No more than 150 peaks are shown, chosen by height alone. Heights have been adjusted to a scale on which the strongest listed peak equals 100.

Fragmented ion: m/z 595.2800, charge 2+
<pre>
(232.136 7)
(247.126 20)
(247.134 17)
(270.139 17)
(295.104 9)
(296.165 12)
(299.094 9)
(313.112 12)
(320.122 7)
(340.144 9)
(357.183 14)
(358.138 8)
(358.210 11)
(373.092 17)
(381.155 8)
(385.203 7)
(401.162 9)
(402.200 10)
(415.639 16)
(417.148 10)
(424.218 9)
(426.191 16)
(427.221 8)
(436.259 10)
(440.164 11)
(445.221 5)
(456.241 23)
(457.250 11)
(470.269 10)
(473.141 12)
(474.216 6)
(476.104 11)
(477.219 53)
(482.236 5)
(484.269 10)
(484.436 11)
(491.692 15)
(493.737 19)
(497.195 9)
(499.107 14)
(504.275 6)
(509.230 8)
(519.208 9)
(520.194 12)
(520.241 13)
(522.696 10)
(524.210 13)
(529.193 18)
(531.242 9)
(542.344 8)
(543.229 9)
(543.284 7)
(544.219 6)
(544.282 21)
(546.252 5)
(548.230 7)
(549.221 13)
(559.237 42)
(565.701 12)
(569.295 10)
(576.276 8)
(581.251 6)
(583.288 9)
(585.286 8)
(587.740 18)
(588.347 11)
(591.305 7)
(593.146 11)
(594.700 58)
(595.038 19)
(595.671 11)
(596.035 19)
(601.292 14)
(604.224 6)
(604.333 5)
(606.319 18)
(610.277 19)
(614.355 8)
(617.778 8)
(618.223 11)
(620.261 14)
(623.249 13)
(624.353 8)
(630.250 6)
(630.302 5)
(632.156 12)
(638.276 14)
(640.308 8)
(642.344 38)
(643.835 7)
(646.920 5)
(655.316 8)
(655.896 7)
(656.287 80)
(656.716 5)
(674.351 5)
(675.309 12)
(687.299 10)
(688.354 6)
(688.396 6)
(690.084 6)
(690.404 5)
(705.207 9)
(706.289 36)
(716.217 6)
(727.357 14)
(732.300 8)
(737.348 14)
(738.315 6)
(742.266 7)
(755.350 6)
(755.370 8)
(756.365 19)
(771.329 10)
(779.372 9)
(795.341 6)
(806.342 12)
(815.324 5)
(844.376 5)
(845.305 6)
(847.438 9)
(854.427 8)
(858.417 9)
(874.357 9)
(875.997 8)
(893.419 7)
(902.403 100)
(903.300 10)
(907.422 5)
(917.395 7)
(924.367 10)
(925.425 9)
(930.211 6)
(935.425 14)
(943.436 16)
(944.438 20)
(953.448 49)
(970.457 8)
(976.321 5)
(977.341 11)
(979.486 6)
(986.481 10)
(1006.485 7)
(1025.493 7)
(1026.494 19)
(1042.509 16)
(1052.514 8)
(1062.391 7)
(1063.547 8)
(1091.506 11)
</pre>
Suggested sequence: STVPVGTGDEVE
Conf.: 60%
Next best: nothing close
Neutral mass: 1188.545 Da
Ions assigned:
247.126: y2
270.139: b3-18
385.203: b4
484.269: b5
642.344: b7
706.289: y7
902.403: y9
925.425: b10-18
943.436: b10
1042.509: b11

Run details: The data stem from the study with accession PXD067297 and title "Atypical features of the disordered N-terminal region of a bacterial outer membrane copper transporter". Origin (species): Caulobacter vibrioides NA1000. Experimental condition: strain: NA1000; medium: PYE. Digestion was done with trypsin. Instrument for these spectra: timsTOF Pro.